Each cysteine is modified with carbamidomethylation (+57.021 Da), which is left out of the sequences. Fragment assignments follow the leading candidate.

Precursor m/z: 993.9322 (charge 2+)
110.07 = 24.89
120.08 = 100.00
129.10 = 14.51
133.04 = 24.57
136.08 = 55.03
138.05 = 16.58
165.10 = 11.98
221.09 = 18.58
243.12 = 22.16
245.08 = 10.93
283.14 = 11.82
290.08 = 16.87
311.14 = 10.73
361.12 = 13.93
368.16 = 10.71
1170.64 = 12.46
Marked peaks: 221.09: b2 +YG | 368.16: b3 +F | 245.08: internal DE | 290.08: internal CE | 361.12: internal CEA | 110.07: immonium H | 120.08: immonium F | 133.04: immonium C(cam) | 136.08: immonium Y
Sequences that fit: {"YGFCEAADQFHVLDEVS": "weak"}
Neutral mass: 1985.850 Da

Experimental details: Sample species: Equus caballus. Conditions of this sample: material: synovial fluid; extract: ProteoMiner depleted. Cleavage enzyme: trypsin. The mass spectrometer used for acquisition was Q Exactive.